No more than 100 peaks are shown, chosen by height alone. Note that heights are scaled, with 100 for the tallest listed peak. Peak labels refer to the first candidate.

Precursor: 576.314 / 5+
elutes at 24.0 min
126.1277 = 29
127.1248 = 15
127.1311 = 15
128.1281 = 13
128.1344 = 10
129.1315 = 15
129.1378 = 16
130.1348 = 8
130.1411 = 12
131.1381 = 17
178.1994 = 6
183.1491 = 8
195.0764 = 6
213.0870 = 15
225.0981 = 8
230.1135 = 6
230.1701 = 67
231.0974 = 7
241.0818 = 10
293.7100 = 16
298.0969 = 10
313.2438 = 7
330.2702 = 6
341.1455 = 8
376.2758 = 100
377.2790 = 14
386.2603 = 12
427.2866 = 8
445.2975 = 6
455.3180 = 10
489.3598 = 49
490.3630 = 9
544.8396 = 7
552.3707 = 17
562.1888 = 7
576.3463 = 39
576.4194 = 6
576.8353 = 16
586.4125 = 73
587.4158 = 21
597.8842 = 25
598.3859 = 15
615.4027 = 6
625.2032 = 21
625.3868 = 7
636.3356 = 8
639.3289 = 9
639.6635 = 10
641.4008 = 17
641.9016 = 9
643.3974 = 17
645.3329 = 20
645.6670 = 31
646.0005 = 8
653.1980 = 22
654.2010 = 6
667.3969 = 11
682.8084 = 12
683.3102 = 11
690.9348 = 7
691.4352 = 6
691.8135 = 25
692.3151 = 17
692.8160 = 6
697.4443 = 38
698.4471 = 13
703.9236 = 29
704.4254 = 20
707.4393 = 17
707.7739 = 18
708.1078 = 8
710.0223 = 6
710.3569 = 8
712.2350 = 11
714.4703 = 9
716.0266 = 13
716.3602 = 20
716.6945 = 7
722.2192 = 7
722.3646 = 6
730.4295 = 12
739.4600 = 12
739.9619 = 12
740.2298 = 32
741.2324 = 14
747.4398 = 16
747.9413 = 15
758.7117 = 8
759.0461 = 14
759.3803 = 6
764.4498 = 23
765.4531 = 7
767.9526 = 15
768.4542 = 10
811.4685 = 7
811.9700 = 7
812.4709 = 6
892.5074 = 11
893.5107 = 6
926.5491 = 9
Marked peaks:
mz,ion
126.1277,tag reporter
127.1248,tag reporter
127.1311,tag reporter
128.1281,tag reporter
128.1344,tag reporter
129.1315,tag reporter
129.1378,tag reporter
130.1348,tag reporter
130.1411,tag reporter
131.1381,tag reporter
213.0870,internal PD
225.0981,internal HS
230.1701,cleaved tag
231.0974,a2+
241.0818,b2-H2O+
293.7100,y3++
298.0969,internal C(cam)H
341.1455,internal PDQ
376.2758,y1+
377.2790,y1+ isotope
427.2866,internal SK(tmt)-H2O
445.2975,internal SK(tmt)
455.3180,internal K(tmt)P
489.3598,y2+
490.3630,y2+ isotope
552.3707,internal K(tmt)PP
586.4125,y3+
587.4158,y3+ isotope
641.4008,y11+++
643.3974,internal PTSK(tmt)
653.1980,b5-H2O+
654.2010,b5-H2O+ isotope
667.3969,internal PK(tmt)PD
690.9348,y8++
691.4352,y8++ isotope
691.8135,b10-H2O++
692.3151,b10-H2O++ isotope
692.8160,b10-H2O++ 2nd isotope
697.4443,y4-NH3+
698.4471,y4-NH3+ isotope
707.4393,y13+++
707.7739,y13+++ isotope
708.1078,y13+++ 2nd isotope
714.4703,y4+
739.4600,y9++
739.9619,y9++ isotope
740.2298,b6-H2O+
741.2324,b6-H2O+ isotope
764.4498,internal PPK(tmt)PD
765.4531,internal PPK(tmt)PD isotope
892.5074,internal PPK(tmt)PDQ
893.5107,internal PPK(tmt)PDQ isotope
926.5491,y6+
Top candidate: EEDC(cam)HSPTSK(tmt)PPK(tmt)PDQPLK(tmt)
Chance of being right: 0.99
Mods: carbamidomethylation on C4, a TMT 6/10/11-plex tag on K10, a TMT 6/10/11-plex tag on K13 and a TMT 6/10/11-plex tag on K19; Elemental formula: C117[13C]12H208N29[15N]3O39S; Calculated monoisotopic mass: 2876.5311 Da; Intensity explained: 63%; Protein: Eukaryotic translation initiation factor 4B (Eif4b, Q8BGD9); Residues: 454-472; Species: Mus musculus; Neutral mass: 2876.534 Da; Order taken from the database: E1-S6, P7-T8, S9-K10, P12-K13, P14-D15

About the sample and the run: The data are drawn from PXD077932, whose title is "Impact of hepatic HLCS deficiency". organism=Mus musculus. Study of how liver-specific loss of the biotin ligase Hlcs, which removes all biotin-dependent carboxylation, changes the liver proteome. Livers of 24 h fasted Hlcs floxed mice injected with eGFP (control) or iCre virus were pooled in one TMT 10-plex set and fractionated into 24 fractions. Sample details: run type: fraction series; material: liver; genotype: Hlcs floxed; time: 24 h fasted; tmt mix: eGFP-injected control and iCre-injected Hlcs liver knockout; fraction: 2. The digestion used trypsin. The instrument was Orbitrap Fusion Lumos, and the fragmentation method was HCD.